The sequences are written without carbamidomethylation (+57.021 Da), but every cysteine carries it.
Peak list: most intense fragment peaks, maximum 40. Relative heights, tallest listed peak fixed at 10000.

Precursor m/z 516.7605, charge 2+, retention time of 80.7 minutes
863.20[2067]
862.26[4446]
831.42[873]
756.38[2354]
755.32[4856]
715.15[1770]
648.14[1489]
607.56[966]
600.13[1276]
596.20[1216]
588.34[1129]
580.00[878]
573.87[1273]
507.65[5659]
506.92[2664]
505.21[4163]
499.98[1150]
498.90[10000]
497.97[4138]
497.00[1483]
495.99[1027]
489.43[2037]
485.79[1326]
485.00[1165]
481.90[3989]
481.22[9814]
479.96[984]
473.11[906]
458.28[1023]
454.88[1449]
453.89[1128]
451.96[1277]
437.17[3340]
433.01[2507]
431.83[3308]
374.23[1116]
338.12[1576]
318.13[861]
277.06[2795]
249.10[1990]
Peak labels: y2 +YR 338.12, y3 +V 437.17, y4 +Y 600.13, y5 +D 715.15, y6 +F 862.26, y6(2+) 431.83, b3 +GLF 318.13, b5 +DY 596.20, prec-18(2+) 507.65, y6 isotope 863.20
Likeliest peptide: GLFDYVYR
P(correct): 99%
Mods: none
Elemental formula: C50H69N11O13
Bonds covered: 5 of 7
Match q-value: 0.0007
Precursor neutral mass: 1031.506 Da
Stretches of unproven order: G1-L2, Y7-R8

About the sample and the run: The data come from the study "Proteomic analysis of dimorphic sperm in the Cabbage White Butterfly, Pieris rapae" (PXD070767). Source organism: Pieris rapae rapae. Experimental condition: health: wild-caught adult male. Proteins were cut into peptides with trypsin. Peptides were fragmented with CID and the spectra were recorded on Orbitrap Fusion Lumos. MS2 resolution: low (0.5 m/z tolerance).